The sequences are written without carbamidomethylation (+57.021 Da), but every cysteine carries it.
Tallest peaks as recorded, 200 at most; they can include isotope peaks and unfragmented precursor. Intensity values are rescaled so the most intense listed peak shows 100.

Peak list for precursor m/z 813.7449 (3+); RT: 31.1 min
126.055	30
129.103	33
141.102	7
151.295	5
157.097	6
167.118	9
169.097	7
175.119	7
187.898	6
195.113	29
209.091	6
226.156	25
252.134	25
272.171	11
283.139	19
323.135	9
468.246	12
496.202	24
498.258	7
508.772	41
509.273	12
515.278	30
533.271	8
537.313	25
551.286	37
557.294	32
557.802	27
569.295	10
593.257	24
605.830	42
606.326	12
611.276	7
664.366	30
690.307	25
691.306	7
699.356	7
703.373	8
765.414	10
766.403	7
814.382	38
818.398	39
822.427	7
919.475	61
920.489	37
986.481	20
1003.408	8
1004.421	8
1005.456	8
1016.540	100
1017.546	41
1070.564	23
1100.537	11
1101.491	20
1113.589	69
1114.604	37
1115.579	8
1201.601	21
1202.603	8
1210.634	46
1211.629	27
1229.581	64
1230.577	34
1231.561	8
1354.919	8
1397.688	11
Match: KPPPPDADPANEPPPPGPMPPAPR
Confidence in the match: 0.99
PTMs: none
Formula: C110H167N29O32S
Backbone bonds with an ion: 14 of 23
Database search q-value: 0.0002
Residues the ladder does not order: K1-P2, P3-A7, P9-A10, P18-M19, P20-A22
Identified fragments: 141.102 int(PA-CO), 167.118 int(PP-CO), 169.097 int(PA), 175.119 y(1), 195.113 int(PP), 226.156 b(2), 252.134 int(PPG), 272.171 y(2), 283.139 int(PAN), 496.202 int(PPDAD), 508.772 y(10)++, 509.273 y(10)++ iso1, 537.313 y(5), 557.294 y(11)++, 593.257 int(PPPDAD), 605.830 y(12)++, 703.373 b(7), 765.414 y(7), 818.398 b(8), 822.427 y(8), 919.475 y(9), 986.481 b(10), 1016.540 y(10), 1017.546 y(10) iso1, 1100.537 b(11), 1113.589 y(11), 1210.634 y(12), 1211.629 y(12) iso1, 1229.581 b(12), 1230.577 b(12) iso1

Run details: Sampled organism(s): Homo sapiens. The sample: strain: Hep3B; material: nuclear extract; genotype: stable Flag-OTUD5 overexpression; treatment: bait: Flag-OTUD5; medium: DMEM with 10% FBS; extract: anti-Flag M2 immunoprecipitation. The digesting enzyme was trypsin. Acquisition details: instrument Q Exactive HF, fragmentation HCD.